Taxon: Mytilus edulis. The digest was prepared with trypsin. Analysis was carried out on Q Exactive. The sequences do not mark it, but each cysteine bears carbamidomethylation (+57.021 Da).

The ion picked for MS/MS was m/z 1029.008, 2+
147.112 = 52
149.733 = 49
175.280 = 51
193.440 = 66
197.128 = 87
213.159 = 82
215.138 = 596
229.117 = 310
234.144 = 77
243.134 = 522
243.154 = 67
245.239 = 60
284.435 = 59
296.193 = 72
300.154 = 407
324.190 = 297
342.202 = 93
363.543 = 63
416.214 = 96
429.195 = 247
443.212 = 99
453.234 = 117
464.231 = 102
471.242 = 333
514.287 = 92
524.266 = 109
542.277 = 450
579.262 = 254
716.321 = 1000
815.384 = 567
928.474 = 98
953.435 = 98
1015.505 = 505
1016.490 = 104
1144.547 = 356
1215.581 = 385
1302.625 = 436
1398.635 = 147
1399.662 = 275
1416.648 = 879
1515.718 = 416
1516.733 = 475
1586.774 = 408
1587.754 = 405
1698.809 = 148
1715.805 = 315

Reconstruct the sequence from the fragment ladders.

Precursor m/z = 1029.008, charge = 2+, neutral mass = 2056.001 Da.

Series: y; read from: C-terminus; start: water plus a proton (19.018):
y1 147.112: +128.094 = K
y2 234.144: +87.032 = S
y4 464.231: +230.087 = a gap, perhaps E + T
y5 579.262: +115.031 = D
y6 716.321: +137.059 = H
y7 815.384: +99.063 = V
y8 928.474: +113.090 = L/I
y9 1015.505: +87.031 = S
y10 1144.547: +129.042 = E
y11 1215.581: +71.034 = A
y12 1302.625: +87.044 = S
y13 1416.648: +114.023 = N
y14 1515.718: +99.070 = V
y15 1586.774: +71.056 = A
y16 1715.805: +129.031 = E
MH+ exceeds the last y ion by 341.20, corresponding to an unresolved gap

b ladder, starting at 1.007 for a proton, read from the N-terminus:
b2 243.134: +242.127 = a gap, perhaps E + L/I, or K + N
b3 342.202: +99.068 = V
b4 471.242: +129.040 = E
b5 542.277: +71.035 = A

These steps get as far as (242.127 Da)VEAVNSAESLVHD(230.087 Da)SK, leaving the gaps open. L is written for L/I.

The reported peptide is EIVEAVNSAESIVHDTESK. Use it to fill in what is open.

242.127: EI, 242.127 by calculation
230.087: TE, 230.090 by calculation
The whole peptide comes to 2055.996 Da, against 2056.001 measured.

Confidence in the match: 0.99
Explained peaks: 147.112 is y1, 213.159 is int(IV), 215.138 is a2, 229.117 is int(VE), 234.144 is y2, 243.134 is b2, 300.154 is int(VEA), 324.190 is b3-H2O, 342.202 is b3, 453.234 is b4-H2O, 464.231 is y4, 471.242 is b4, 514.287 is a5, 524.266 is b5-H2O, 542.277 is b5, 579.262 is y5, 716.321 is y6, 815.384 is y7, 928.474 is y8, 1015.505 is y9, 1144.547 is y10, 1215.581 is y11, 1302.625 is y12, 1398.635 is y13-H2O, 1416.648 is y13, 1515.718 is y14, 1516.733 is y14 isotope, 1586.774 is y15, 1715.805 is y16